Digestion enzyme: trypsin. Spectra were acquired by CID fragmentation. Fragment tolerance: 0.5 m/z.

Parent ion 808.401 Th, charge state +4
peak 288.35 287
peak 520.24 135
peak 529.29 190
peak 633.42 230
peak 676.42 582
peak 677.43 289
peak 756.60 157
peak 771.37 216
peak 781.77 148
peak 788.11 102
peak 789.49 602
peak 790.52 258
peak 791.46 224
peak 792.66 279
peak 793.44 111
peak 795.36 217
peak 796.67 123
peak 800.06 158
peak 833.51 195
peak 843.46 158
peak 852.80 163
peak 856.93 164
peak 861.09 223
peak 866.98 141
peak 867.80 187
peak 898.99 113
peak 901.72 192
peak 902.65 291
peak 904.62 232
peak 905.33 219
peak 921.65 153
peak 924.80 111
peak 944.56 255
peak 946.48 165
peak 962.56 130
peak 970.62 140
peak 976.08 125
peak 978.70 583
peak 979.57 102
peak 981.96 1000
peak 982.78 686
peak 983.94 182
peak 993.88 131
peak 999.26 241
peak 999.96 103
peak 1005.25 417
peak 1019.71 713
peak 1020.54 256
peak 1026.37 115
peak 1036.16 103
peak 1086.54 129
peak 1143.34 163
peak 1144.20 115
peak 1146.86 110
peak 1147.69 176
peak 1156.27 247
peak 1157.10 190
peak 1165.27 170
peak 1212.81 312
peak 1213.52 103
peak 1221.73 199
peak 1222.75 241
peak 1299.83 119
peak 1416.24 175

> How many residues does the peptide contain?
The peptide has 28 residues.

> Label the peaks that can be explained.
y_2 = 288.35, y_4 = 529.29, y_5 = 676.42, y_6 = 789.49, y_7 = 902.65, y_13++ = 792.66, y_14++ = 856.93, y_15++ = 921.65, y_16++ = 978.70, y_19++ = 1143.34, y_21+++ = 843.46, y_22++ = 1299.83, y_26+++ = 1005.25, b_5 = 520.24, b_6 = 633.42, b_8 = 833.51, b_9 = 946.48, b_21++ = 1165.27, b_22++ = 1221.73, b_21-H2O++ = 1156.27, b_22-H2O++ = 1212.81, y_5 isotope = 677.43, y_6 isotope = 790.52

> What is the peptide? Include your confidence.
1) AFDDAIAELDTLNEESYKDSTLIM[Oxidation]QLLR: 99%

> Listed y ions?
y2, y4, y5, y6, y7, y13, y14, y15, y16, y19, y21, y22 and y26.

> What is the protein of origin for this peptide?
14-3-3 protein zeta (CGI_10014966, K1P9N7), residues 254 to 281; the same sequence is also encoded elsewhere (other genes: 1).